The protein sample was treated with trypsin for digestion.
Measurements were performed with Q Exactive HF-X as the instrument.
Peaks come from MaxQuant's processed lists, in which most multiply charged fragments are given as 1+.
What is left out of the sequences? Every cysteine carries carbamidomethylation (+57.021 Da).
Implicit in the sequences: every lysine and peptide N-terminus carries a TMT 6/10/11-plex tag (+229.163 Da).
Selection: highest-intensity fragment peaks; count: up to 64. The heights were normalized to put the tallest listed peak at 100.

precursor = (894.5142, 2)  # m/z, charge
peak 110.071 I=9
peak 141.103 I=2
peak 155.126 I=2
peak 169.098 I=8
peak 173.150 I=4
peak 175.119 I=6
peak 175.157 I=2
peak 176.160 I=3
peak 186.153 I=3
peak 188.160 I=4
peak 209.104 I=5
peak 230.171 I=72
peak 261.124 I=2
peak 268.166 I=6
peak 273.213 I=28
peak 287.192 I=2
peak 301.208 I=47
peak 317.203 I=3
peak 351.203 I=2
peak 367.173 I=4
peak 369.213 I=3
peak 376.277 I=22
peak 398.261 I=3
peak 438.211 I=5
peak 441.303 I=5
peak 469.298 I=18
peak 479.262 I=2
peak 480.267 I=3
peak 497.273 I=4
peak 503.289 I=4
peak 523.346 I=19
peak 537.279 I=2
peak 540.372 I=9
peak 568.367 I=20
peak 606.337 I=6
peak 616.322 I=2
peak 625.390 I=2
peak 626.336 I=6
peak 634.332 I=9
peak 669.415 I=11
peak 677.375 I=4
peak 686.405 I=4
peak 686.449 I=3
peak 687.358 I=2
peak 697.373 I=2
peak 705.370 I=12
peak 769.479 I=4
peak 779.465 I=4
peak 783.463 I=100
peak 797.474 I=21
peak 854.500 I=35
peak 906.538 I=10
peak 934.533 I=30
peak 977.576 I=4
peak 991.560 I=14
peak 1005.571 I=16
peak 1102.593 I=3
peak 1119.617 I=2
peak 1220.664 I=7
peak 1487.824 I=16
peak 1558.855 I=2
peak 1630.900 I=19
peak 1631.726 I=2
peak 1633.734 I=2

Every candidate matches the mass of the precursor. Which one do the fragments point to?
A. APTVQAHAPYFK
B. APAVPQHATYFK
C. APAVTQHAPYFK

C: APAVTQHAPYFK. Match counts for b and y ions: 13 for A, 9 for B and 18 for C.

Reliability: 99%
Peak annotations: 376.277: y(1) +K; 523.346: y(2) +F; 686.405: y(3) +Y; 783.463: y(4) +P; 854.500: y(5) +A; 991.560: y(6) +H; 1119.617: y(7) +Q; 1220.664: y(8) +T; 1487.824: y(11) +PAV; 301.208: b(1) +A; 398.261: b(2) +P; 469.298: b(3) +A; 568.367: b(4) +V; 669.415: b(5) +T; 797.474: b(6) +Q; 934.533: b(7) +H; 1005.571: b(8) +A; 503.289: b(8)^2; 1102.593: y(7)-17; 779.465: b(6)-18; 273.213: a(1); 441.303: a(3); 540.372: a(4); 769.479: a(6); 906.538: a(7); 977.576: a(8); 141.103: int PA-28; 169.098: int PA; 209.104: int HA; 261.124: int PY; 268.166: int PAV; 367.173: int TQH; 369.213: int PAVT; 438.211: int TQHA; 497.273: int PAVTQ; 634.332: int PAVTQH; 110.071: imm. H; 230.171: tag ion